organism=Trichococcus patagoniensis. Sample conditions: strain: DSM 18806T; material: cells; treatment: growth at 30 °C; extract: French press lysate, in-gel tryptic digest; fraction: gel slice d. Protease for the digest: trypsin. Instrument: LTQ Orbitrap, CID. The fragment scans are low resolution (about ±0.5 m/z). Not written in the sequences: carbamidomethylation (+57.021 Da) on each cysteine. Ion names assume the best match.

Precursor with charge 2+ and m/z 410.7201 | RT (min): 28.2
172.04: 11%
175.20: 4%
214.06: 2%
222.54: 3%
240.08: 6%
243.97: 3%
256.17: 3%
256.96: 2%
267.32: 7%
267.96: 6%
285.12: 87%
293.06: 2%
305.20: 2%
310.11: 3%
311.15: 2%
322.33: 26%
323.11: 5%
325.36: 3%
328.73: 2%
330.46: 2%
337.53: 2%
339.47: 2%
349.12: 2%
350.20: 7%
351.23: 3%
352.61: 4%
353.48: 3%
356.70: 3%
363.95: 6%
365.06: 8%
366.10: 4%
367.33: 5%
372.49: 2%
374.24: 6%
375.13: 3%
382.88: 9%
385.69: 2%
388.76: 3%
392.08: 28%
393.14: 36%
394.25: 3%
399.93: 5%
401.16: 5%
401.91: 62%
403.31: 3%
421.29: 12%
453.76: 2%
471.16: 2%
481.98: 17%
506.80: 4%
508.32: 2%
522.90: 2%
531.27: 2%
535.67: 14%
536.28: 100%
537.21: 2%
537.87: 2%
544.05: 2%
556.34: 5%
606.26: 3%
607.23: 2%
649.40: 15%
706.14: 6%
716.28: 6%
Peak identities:
y1+ 175.20
y2+ 322.33
y3+ 421.29
y4+ 536.28
y5+ 649.40
b2+ 172.04
b3+ 285.12
p-H2O++ 401.91
y4+ 13C 537.21
Proposed sequence: NGIDVFR
How sure: near certain, 99%
Mods: none | Explained intensity: 54% | Bonds covered: 5 of 6 | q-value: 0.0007 | Protein: Pyruvate carboxylase (C8U37_10548, A0A2T5IMW3) | Neutral mass: 819.426 Da | Order taken from the database: N1-G2